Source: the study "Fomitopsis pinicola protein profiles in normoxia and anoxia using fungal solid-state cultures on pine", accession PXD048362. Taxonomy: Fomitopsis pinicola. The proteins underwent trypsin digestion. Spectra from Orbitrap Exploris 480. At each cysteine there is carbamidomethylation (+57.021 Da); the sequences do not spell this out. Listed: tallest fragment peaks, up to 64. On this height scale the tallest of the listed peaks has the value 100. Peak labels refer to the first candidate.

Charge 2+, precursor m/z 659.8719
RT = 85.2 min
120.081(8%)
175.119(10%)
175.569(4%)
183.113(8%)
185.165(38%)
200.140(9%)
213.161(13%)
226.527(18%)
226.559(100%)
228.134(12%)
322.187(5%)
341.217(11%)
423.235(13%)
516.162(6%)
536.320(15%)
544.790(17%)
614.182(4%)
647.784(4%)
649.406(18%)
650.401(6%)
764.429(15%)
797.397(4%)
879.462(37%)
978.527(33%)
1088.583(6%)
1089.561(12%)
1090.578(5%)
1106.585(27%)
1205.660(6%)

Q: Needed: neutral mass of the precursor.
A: In daltons, 1317.729, from (m/z − 1.00728) × 2.

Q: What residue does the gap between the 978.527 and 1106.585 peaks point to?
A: The interval measures 128.058 and matches glutamine (Q), residue mass 128.059.

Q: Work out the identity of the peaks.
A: 175.119 = y1, 322.187 = y2, 423.235 = y3, 536.320 = y4, 649.406 = y5, 764.429 = y6, 879.462 = y7, 978.527 = y8, 1106.585 = y9, 1205.660 = y10, 213.161 = b2, 341.217 = b3, 1088.583 = y9-H2O, 1089.561 = y9-NH3, 544.790 = y9-H2O^2, 185.165 = a2, 200.140 = VQ-CO internal, 228.134 = VQ internal, 120.081 = imm. F

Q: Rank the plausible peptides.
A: IVQVDDLLTFR
Assignment confidence: confident, 99%

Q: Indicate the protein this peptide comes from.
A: Coatomer subunit beta (DAEQUDRAFT_722544, A0A165T4B7, Daedalea quercina), residues 677 to 687; it is shared, with other genes numbering 1.

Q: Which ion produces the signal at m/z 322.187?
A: The signal at m/z 322.187 corresponds to y2, namely the last 2 residues (FR), charge 1+.